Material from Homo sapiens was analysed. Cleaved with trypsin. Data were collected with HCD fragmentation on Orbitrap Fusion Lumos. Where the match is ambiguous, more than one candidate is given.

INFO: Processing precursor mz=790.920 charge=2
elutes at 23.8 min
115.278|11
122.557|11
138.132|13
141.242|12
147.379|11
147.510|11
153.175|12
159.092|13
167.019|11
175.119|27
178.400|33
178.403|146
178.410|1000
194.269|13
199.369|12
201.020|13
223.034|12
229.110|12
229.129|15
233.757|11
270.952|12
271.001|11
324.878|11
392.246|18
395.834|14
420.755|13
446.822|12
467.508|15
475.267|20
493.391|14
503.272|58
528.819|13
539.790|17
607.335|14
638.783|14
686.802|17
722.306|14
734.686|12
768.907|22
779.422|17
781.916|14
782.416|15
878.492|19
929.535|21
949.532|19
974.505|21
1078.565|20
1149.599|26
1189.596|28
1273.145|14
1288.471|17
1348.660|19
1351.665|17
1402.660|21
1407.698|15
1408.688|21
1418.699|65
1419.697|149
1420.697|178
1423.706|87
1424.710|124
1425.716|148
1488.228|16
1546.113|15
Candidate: [TMTpro]-SNTTAVAEAWAR
Assignment confidence: 90%
Mods: a TMTpro tag on the N-terminus | Theoretical neutral mass: 1579.8279 Da | Protein match: Tubulin alpha-1C chain (TUBA1C, Q9BQE3) | Residues: 379-390 | Taxon: Homo sapiens | Neutral mass: 1579.825 Da | Termini: one end was not made by the enzyme | Stretches of unproven order: N2-T3, T4-A5, W10-A11
Fragment assignments: y1 (175.119) | y4 (503.272) | y9 (974.505) | y11 (1189.596) | b1 (392.246) | b3 (607.335) | b5 (779.422) | b6 (878.492) | b7 (949.532) | b8 (1078.565) | b9 (1149.599) | y2-NH3 (229.129) | prec-H2O^2 (781.916) | prec-NH3^2 (782.416) | Imm-W (159.092)